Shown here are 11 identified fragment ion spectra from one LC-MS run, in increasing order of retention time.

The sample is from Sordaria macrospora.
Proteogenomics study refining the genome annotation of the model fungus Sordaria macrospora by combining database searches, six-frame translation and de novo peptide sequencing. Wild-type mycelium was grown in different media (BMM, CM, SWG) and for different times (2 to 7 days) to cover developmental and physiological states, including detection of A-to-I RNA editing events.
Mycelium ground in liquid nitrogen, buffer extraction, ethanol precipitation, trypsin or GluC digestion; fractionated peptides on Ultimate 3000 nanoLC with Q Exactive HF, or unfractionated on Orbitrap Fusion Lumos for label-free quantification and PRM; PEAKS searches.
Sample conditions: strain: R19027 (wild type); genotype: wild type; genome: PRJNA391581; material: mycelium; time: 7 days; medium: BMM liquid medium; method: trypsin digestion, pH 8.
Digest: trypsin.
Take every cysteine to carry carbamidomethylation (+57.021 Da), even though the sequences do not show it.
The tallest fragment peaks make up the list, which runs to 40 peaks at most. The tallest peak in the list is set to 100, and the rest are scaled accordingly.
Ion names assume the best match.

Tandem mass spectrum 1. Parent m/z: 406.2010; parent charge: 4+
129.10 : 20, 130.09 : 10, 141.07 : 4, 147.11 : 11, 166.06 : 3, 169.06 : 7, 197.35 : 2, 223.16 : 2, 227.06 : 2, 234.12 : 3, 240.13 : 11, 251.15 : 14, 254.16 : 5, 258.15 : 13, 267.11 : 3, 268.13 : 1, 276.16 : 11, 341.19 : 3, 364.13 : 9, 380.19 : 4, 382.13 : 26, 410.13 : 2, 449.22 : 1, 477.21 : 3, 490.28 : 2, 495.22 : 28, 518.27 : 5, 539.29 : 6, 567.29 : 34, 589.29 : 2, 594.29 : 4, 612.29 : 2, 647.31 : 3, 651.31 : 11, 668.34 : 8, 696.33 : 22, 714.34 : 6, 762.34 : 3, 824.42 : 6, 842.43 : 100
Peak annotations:
m/z 147.11: y1
m/z 276.16: y2
m/z 589.29: y5
m/z 842.43: y7
m/z 612.29: y10^2
m/z 129.10: y1-H2O
m/z 130.09: y1-NH3
m/z 824.42: y7-H2O
m/z 169.06: b2-H2O
m/z 268.13: b3-H2O
m/z 518.27: b5-H2O
m/z 647.31: b6-H2O
m/z 762.34: b7-H2O
m/z 258.15: a3
m/z 223.16: LH-CO internal
m/z 251.15: LH internal
m/z 254.16: PR internal
m/z 267.11: HE internal
m/z 341.19: PRS internal
m/z 364.13: HED-H2O internal
m/z 380.19: LHE internal
m/z 382.13: HED internal
m/z 495.22: LHED internal
m/z 567.29: PRSPE internal
m/z 696.33: PRSPEE internal
Peptide: EGVLHEDPRSPEEK
Confidence: 90%
Bonds covered: 5 of 13
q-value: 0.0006
Residues the ladder does not order: E1-L4, H5-D7, P8-R9, S10-E12

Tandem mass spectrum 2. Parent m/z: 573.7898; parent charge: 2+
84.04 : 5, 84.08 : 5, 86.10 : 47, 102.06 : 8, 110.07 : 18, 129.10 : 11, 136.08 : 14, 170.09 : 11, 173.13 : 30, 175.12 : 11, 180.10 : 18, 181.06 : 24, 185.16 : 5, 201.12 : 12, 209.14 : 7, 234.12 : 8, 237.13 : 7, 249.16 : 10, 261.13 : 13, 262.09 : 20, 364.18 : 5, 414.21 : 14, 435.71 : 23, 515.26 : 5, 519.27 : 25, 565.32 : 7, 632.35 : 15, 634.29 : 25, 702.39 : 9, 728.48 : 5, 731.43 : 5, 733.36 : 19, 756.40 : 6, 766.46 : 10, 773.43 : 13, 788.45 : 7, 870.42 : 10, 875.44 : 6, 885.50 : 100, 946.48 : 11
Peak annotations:
m/z 175.12: y1
m/z 519.27: y5
m/z 632.35: y6
m/z 731.43: y7
m/z 788.45: y8
m/z 885.50: y9
m/z 262.09: b2
m/z 86.10: L/I immonium
Peptide: NM[Oxidation]PGVIMAAAR
Confidence: 99%
Bonds covered: 6 of 10
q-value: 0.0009
Residues the ladder does not order: N1-M2, M7-A10

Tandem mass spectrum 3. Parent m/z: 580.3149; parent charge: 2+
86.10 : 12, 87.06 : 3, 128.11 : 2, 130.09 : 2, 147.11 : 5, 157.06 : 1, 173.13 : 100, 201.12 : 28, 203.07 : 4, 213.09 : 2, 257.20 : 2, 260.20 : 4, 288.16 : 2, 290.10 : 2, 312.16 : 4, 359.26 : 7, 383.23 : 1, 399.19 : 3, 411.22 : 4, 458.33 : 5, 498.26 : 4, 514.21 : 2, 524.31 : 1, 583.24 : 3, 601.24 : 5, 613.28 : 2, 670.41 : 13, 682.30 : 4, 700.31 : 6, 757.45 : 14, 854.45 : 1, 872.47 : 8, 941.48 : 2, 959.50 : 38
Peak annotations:
m/z 147.11: y1
m/z 260.20: y2
m/z 359.26: y3
m/z 458.33: y4
m/z 670.41: y6
m/z 757.45: y7
m/z 872.47: y8
m/z 959.50: y9
m/z 201.12: b2
m/z 288.16: b3
m/z 130.09: y1-NH3
m/z 854.45: y8-H2O
m/z 941.48: y9-H2O
m/z 173.13: a2
m/z 203.07: SD internal
m/z 213.09: PD internal
m/z 290.10: SDS internal
m/z 312.16: PDV internal
m/z 399.19: SPDV internal
m/z 411.22: PDVV internal
m/z 524.31: PDVVI internal
m/z 86.10: L/I immonium
Peptide: SLSDSPDVVIK
Confidence: 99%
Bonds covered: 8 of 10
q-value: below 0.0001
Residues the ladder does not order: S1-L2, P6-D7

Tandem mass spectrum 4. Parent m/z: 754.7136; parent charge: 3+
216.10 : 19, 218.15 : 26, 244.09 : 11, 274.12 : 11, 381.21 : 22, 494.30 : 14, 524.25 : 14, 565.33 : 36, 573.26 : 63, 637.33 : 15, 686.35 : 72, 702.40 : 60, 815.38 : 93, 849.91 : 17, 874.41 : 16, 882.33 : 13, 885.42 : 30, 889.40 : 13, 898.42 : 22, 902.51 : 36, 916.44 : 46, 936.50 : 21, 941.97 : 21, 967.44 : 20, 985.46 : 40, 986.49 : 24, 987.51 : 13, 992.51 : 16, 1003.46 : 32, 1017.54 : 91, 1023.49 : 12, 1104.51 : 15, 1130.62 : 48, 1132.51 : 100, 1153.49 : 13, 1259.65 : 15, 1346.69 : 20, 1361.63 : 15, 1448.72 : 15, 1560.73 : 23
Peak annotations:
m/z 218.15: y2
m/z 381.21: y3
m/z 494.30: y4
m/z 565.33: y5
m/z 702.40: y6
m/z 902.51: y8
m/z 1017.54: y9
m/z 1130.62: y10
m/z 1259.65: y11
m/z 1346.69: y12
m/z 573.26: b5
m/z 686.35: b6
m/z 815.38: b7
m/z 916.44: b8
m/z 1003.46: b9
m/z 1132.51: b10
m/z 1560.73: b14
m/z 898.42: b8-H2O
m/z 985.46: b9-H2O
Peptide: RAESELETSEIDSLHALYAK
Confidence: 99%
Bonds covered: 13 of 19
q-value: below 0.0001
Residues the ladder does not order: R1-E5, S13-L14, A19-K20

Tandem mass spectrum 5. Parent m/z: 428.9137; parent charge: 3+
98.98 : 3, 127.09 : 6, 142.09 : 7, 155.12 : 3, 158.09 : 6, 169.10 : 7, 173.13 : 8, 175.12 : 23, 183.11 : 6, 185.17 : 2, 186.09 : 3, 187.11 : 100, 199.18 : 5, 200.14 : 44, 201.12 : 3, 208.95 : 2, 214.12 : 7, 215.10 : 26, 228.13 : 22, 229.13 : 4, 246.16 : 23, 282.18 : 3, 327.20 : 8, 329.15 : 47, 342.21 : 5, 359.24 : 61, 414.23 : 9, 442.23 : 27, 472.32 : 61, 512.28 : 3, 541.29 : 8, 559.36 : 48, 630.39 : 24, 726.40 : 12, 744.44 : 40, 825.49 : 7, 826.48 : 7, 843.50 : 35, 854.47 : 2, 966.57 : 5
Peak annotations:
m/z 175.12: y1
m/z 246.16: y2
m/z 359.24: y3
m/z 472.32: y4
m/z 559.36: y5
m/z 630.39: y6
m/z 744.44: y7
m/z 843.50: y8
m/z 215.10: b2
m/z 329.15: b3
m/z 442.23: b4
m/z 541.29: b5
m/z 158.09: y1-NH3
m/z 229.13: y2-NH3
m/z 342.21: y3-NH3
m/z 825.49: y8-H2O
m/z 826.48: y8-NH3
m/z 187.11: a2
m/z 414.23: a4
m/z 173.13: SL-CO internal
m/z 183.11: SL-H2O internal
m/z 186.09: NA internal
m/z 200.14: NI-CO internal
m/z 201.12: SL internal
m/z 214.12: VN internal
m/z 228.13: NI internal
m/z 327.20: VNI internal
Peptide: DVNIVNASLIAR
Confidence: 99%
Bonds covered: 10 of 11
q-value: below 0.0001
Residues the ladder does not order: D1-V2

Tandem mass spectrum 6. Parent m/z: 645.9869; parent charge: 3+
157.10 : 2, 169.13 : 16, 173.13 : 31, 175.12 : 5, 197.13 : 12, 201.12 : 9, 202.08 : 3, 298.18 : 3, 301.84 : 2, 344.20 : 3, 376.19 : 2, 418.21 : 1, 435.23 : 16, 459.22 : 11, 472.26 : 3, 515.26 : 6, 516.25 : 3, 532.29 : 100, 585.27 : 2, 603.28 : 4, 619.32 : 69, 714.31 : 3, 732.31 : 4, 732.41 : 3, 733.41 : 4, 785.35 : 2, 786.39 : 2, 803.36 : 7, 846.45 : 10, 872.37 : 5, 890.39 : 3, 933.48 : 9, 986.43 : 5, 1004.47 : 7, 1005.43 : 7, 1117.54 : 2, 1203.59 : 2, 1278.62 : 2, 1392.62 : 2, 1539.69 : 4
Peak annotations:
m/z 175.12: y1
m/z 435.23: y3
m/z 532.29: y4
m/z 619.32: y5
m/z 846.45: y7
m/z 933.48: y8
m/z 1392.62: y13
m/z 201.12: b2
m/z 298.18: b3
m/z 418.21: y3-NH3
m/z 515.26: y4-NH3
m/z 173.13: a2
m/z 169.13: PV-CO internal
m/z 197.13: PV internal
m/z 202.08: SN internal
m/z 344.20: PVF internal
m/z 459.22: PVFD internal
m/z 603.28: PVFDGS internal
Peptide: SLPVFDGSEASNLSPPYR
Confidence: 99%
Bonds covered: 9 of 17
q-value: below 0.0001
Residues the ladder does not order: S1-L2, V4-F5, D6-A10, N12-L13, P16-Y17

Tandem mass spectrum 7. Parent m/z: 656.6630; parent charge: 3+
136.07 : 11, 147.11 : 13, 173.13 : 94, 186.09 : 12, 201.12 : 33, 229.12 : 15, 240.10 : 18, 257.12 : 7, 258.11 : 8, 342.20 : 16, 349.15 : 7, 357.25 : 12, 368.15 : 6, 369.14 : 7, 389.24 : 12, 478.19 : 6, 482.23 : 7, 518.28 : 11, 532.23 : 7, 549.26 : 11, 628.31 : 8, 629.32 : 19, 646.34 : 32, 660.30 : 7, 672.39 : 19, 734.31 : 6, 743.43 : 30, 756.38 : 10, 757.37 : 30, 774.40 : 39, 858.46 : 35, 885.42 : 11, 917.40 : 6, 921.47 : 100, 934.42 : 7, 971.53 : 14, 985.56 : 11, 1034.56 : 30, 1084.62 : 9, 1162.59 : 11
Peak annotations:
m/z 147.11: y1
m/z 389.24: y3
m/z 518.28: y4
m/z 646.34: y5
m/z 774.40: y6
m/z 921.47: y7
m/z 1034.56: y8
m/z 201.12: b2
m/z 549.26: b5
m/z 934.42: b8
m/z 629.32: y5-NH3
m/z 756.38: y6-H2O
m/z 757.37: y6-NH3
m/z 532.23: b5-NH3
m/z 660.30: b6-H2O
m/z 917.40: b8-NH3
m/z 173.13: a2
m/z 186.09: AN internal
m/z 240.10: EQ-H2O internal
m/z 257.12: QQ internal
m/z 258.11: EQ internal
m/z 349.15: ANY internal
m/z 478.19: ANYE internal
m/z 136.07: Y immonium
Peptide: SIANYEQQLFQQELEK
Confidence: 99%
Bonds covered: 9 of 15
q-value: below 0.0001
Residues the ladder does not order: S1-I2, A3-Y5, E6-Q8, L14-E15
Further peaks fit a co-eluting peptide: IDLLDAPEVVTK/2 at m/z 656.87, with b2 229.12, b3 342.20, y6 672.39, y7 743.43, y8 858.46, y9 971.53, y10 1084.62

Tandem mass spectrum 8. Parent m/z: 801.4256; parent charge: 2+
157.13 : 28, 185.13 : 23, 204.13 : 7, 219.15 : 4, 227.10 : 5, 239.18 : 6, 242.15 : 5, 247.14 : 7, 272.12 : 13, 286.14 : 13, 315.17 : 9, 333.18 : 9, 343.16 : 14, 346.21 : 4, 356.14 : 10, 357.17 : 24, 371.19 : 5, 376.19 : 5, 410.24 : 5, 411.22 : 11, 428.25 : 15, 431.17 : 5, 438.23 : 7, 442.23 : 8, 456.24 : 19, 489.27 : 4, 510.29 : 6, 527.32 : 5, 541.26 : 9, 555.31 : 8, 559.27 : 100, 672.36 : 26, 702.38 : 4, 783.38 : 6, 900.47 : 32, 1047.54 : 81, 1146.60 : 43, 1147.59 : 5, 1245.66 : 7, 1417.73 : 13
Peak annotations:
m/z 204.13: y2
m/z 333.18: y3
m/z 559.27: y5
m/z 672.36: y6
m/z 900.47: y8
m/z 1047.54: y9
m/z 1146.60: y10
m/z 1245.66: y11
m/z 1417.73: y13
m/z 185.13: b2
m/z 242.15: b3
m/z 357.17: b4
m/z 456.24: b5
m/z 555.31: b6
m/z 702.38: b7
m/z 315.17: y3-H2O
m/z 541.26: y5-H2O
m/z 783.38: y7-H2O
m/z 438.23: b5-H2O
m/z 157.13: a2
m/z 428.25: a5
m/z 527.32: a6
m/z 219.15: VF-CO internal
m/z 227.10: PE internal
m/z 247.14: VF internal
m/z 272.12: GDV internal
m/z 286.14: LGD internal
m/z 346.21: VVF internal
m/z 356.14: PEE internal
m/z 371.19: GDVV internal
m/z 376.19: FVE internal
m/z 489.27: FVEL internal
Peptide: ALGDVVFVELPEEGK
Confidence: 99%
Bonds covered: 10 of 14
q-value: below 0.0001
Residues the ladder does not order: A1-L2, V8-E9, P11-E12, G14-K15

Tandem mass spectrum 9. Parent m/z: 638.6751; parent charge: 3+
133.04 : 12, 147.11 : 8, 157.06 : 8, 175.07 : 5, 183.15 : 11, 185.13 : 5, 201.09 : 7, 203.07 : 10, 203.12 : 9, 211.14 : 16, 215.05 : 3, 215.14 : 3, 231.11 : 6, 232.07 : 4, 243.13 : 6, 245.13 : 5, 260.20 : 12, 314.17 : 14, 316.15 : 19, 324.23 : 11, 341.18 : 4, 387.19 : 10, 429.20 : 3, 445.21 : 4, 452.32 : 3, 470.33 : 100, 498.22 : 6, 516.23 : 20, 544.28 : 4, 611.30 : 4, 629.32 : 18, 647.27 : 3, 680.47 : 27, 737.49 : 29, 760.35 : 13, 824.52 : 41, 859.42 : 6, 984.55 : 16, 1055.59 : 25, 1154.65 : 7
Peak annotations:
m/z 147.11: y1
m/z 260.20: y2
m/z 470.33: y4
m/z 680.47: y6
m/z 737.49: y7
m/z 824.52: y8
m/z 984.55: y9
m/z 1055.59: y10
m/z 1154.65: y11
m/z 203.07: b2
m/z 316.15: b3
m/z 387.19: b4
m/z 516.23: b5
m/z 629.32: b6
m/z 760.35: b7
m/z 859.42: b8
m/z 452.32: y4-H2O
m/z 498.22: b5-H2O
m/z 611.30: b6-H2O
m/z 175.07: a2
m/z 183.15: PI-CO internal
m/z 185.13: LA internal
m/z 201.09: AE internal
m/z 203.12: MV-CO internal
m/z 211.14: PI internal
m/z 215.14: EI-CO internal
m/z 231.11: MV internal
m/z 232.07: AC internal
m/z 243.13: EI internal
m/z 245.13: IM internal
m/z 314.17: LAE internal
m/z 324.23: IPL internal
m/z 429.20: DLAE internal
Peptide: SDLAEIMVACSGPIPLLK
Confidence: 99%
Bonds covered: 14 of 17
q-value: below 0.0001
Residues the ladder does not order: S1-D2, P13-I14, P15-L16

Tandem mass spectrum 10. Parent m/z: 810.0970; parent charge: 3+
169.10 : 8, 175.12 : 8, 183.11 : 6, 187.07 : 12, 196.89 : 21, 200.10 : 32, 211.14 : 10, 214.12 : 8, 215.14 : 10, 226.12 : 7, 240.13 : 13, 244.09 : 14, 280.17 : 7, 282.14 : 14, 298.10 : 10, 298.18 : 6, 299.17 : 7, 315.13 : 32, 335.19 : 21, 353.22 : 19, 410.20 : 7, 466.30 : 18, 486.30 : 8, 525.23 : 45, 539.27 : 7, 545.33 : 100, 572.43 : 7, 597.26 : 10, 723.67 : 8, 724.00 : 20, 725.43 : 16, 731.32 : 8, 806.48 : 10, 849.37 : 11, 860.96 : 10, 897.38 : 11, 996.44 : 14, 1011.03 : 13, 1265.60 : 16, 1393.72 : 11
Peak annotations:
m/z 335.19: y3
m/z 545.33: y5
m/z 282.14: b3
m/z 410.20: b4
m/z 525.23: b5
m/z 183.11: a2
m/z 280.17: PLS-H2O internal
m/z 298.18: PLS internal
m/z 299.17: VAQ internal
m/z 315.13: AQD internal
Peptide: [Gln->pyro-Glu]-QVAQDAITLLKNDDDFLPLSTK
Confidence: 90%
Bonds covered: 5 of 21
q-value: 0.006
Residues the ladder does not order: Q1-A3, A6-L17, P18-L19, S20-K22

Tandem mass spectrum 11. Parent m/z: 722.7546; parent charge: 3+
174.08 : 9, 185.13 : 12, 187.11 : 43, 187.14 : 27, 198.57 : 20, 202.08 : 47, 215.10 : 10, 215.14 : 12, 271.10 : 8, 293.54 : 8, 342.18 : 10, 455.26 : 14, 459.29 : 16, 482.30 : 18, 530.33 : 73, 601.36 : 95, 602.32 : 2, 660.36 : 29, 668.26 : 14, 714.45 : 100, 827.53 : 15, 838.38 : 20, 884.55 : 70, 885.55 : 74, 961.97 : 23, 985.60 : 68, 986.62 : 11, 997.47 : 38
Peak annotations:
m/z 459.29: y4
m/z 530.33: y5
m/z 601.36: y6
m/z 714.45: y7
m/z 827.53: y8
m/z 884.55: y9
m/z 985.60: y10
m/z 202.08: b2
m/z 271.10: b3-H2O
m/z 174.08: a2
m/z 185.13: AI internal
m/z 187.14: LT-CO internal
m/z 215.14: LT internal
m/z 342.18: AAQA internal
m/z 482.30: PTVAI internal
m/z 885.55: y9 13C
Peptide: NSSPTVAIIGAGLTGLLAAQALK
Confidence: 90%
Bonds covered: 8 of 22
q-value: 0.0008
Residues the ladder does not order: N1-S2, S3-L13, Q20-K23